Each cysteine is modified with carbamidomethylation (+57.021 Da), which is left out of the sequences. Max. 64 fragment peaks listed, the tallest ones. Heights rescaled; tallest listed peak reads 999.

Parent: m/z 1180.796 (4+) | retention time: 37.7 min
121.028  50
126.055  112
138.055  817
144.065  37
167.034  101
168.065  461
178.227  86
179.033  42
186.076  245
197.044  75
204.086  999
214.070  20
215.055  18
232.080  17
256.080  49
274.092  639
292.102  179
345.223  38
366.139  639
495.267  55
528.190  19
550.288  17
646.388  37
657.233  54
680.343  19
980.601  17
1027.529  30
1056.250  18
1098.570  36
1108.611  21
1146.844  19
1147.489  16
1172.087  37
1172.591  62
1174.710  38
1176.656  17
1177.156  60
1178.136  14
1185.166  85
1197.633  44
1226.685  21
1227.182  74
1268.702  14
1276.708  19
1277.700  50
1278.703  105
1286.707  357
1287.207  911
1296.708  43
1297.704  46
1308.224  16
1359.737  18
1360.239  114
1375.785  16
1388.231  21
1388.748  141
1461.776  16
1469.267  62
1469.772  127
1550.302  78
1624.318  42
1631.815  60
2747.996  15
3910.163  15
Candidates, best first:
1) TKQHGQFSLAVVSLN(HexNAc4Hex5Fuc1NeuAc2)ITSLGLR	probable, 90%
Mods: an N-glycan of composition HexNAc4Hex5Fuc1NeuAc2 on N15
Intensity explained: 80%
Bonds covered: 8 of 21
Species: Homo sapiens
Neutral mass: 4719.155 Da
Stretches of unproven order: T1-H4, G5-Q6, F7-L9, S13-I16, T17-L19, G20-R22
Fragment assignments: [(138.055, "HexNAc fragment"), (144.065, "HexNAc fragment"), (168.065, "HexNAc-2H2O"), (186.076, "HexNAc-H2O"), (204.086, "HexNAc"), (274.092, "NeuAc-H2O"), (292.102, "NeuAc"), (345.223, "y3"), (366.139, "HexHexNAc"), (495.267, "b4"), (528.190, "Hex2HexNAc"), (646.388, "y6"), (657.233, "HexHexNAcNeuAc"), (680.343, "b6"), (1027.529, "b9"), (1098.570, "b10"), (1185.166, "Y0(2+)"), (1197.633, "b11"), (1268.702, "a12"), (1278.703, "b12-H2O"), (1286.707, "Y1(2+)"), (1287.207, "Y1(2+) iso1"), (1296.708, "b12"), (1297.704, "b12 iso1"), (1359.737, "Y1+Fuc(2+)"), (1388.231, "Y2(2+)"), (1469.267, "Y3(2+)"), (1469.772, "Y3(2+) iso1"), (1550.302, "Y4(2+)")]

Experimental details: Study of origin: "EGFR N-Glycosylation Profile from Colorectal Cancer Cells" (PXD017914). Organism of origin: Homo sapiens. Sample details: material: EGFR immunoprecipitate from colorectal cancer cells (in-gel digest); extract: EGFR immunoprecipitation, ~170 kDa gel band. Digestion enzyme: trypsin. Instrument: Orbitrap Fusion, HCD.